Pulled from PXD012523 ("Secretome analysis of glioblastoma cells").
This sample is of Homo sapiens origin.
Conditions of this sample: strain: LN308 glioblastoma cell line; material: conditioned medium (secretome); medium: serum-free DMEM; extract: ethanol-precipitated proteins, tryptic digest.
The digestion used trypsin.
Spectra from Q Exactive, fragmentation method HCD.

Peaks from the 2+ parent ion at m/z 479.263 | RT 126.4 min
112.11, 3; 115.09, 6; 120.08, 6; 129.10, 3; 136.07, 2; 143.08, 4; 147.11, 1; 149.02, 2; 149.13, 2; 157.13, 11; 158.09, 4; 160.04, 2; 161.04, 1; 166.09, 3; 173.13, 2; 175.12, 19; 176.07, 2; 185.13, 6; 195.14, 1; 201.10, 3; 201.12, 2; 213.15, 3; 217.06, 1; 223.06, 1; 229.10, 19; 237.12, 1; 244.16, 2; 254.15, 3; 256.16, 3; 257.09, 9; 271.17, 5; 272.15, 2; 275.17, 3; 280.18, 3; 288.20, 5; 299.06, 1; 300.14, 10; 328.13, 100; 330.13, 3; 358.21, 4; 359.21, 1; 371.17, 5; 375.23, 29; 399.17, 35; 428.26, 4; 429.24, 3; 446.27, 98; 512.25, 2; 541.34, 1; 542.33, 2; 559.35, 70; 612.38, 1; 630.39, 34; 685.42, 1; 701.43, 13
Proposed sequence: C(pyrocam)LAALASLR, 75%
Labelled peaks:
internal AA-CO: 115.09
internal AA: 143.08
internal LA-CO: 157.13
y1-NH3: 158.09
internal SL-CO: 173.13
y1: 175.12
internal LA: 185.13
internal SL: 201.12
a2: 229.10
internal LAA: 256.16
b2: 257.09
y2-NH3: 271.17
y5^2+: 280.18
y2: 288.20
a3: 300.14
b3: 328.13
y3-NH3: 358.21
a4: 371.17
y3: 375.23
b4: 399.17
y4-H2O: 428.26
y4-NH3: 429.24
y4: 446.27
b5: 512.25
y5-H2O: 541.34
y5-NH3: 542.33
y5: 559.35
y6-H2O: 612.38
y6: 630.39
y7: 701.43